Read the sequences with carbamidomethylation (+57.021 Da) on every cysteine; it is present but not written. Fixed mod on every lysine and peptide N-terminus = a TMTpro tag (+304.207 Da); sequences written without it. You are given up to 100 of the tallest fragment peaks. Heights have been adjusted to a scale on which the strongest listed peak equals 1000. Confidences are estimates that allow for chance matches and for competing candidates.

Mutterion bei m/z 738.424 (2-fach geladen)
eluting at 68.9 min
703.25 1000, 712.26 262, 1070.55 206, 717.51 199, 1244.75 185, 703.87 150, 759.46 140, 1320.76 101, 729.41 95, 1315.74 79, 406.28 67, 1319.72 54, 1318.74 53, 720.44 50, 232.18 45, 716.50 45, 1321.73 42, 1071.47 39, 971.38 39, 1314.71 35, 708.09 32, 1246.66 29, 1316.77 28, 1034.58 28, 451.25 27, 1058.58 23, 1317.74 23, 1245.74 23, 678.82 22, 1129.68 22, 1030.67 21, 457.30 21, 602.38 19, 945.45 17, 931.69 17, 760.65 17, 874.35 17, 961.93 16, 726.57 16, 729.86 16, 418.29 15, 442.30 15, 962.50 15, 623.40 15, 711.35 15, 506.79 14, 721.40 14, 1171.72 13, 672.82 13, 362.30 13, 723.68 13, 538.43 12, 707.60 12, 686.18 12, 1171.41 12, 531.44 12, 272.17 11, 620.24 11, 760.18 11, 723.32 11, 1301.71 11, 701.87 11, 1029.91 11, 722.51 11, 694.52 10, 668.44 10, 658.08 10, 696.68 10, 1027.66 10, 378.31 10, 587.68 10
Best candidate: TPVDLTVVDGR
P(correct): 95%
Close rivals: n/a
Modifications: only the fixed ones
Formula: C58[13C]7H111N15[15N]2O21
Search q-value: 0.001
Protein: Cytosine deaminase (KY5_6834c, A0A291QJV0)
Protein's organism: Streptomyces formicae
Precursor neutral mass: 1474.833 Da
Residues the ladder does not order: P2-D4, L5-V7, G10-R11
Fragment annotation: 1070.55 y10, 717.51 b4, 1244.75 b9, 759.46 y7, 729.41 parent-H2O++, 406.28 b1, 232.18 y2, 1071.47 y10 isotope, 1245.74 b9 isotope, 1129.68 b8, 1030.67 b7

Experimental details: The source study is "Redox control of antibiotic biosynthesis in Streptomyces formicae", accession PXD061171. Species: Streptomyces formicae. Sample conditions: material: whole-cell biomass; medium: SFM agar; time: 5 days growth. The sample was digested using trypsin. Which instrument and fragmentation? Orbitrap Eclipse and CID. Fragment tolerance: 0.5 m/z.